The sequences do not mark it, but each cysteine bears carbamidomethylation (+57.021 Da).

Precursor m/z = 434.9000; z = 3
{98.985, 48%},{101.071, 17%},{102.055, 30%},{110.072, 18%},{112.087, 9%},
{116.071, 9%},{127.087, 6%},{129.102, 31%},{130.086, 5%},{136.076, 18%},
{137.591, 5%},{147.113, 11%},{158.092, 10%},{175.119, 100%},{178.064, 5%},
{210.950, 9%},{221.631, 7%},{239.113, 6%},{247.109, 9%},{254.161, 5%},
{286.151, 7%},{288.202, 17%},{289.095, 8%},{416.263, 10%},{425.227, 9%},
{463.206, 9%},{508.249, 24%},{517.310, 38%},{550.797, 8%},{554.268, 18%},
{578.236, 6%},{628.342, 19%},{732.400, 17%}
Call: RREESQTQIR, 99%
Modifications: none
Chemical formula: C51H91N21O19
Calculated monoisotopic mass: 1301.6800 Da
Error: -1.4 ppm
Cleavages seen: 6 of 9
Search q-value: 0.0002
Protein: Liprin-alpha-3 (Ppfia3, P60469)
Position in protein: 1027-1036
Protein's organism: Mus musculus
Stretches of unproven order: R1-E3, S5-Q6
Assigned peaks: y1+ 175.119, y4+ 517.310, immonium E 102.055, b8++ 508.249, y5-NH3+ 628.342, b4-NH3+ 554.268, immonium Q 101.071, y2+ 288.202, y6+ 732.400, y1-NH3+ 158.092, y3+ 416.263, immonium R-NH3 112.087, b3-NH3+ 425.227, b3++ 221.631, b4++ 286.151

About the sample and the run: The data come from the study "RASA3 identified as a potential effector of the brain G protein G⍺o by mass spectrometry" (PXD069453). The sample under study is from Mus musculus. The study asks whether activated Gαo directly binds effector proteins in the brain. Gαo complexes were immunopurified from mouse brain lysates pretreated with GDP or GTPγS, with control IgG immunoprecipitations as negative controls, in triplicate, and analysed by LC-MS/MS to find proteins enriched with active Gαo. Whole brain lysate pretreated with GDP or GTPγS; anti-Gαo or control IgG crosslinked-bead IP; short SDS-PAGE gel plug, in-gel trypsin digestion; nanoACQUITY UPLC C18, Q Exactive Plus DDA HCD. Conditions of this sample: material: whole brain lysate immunoprecipitate; treatment: control IgG IP; extract: gel plug in-gel tryptic digest. The peptides come from proteins digested with trypsin. The data come from Q Exactive Plus.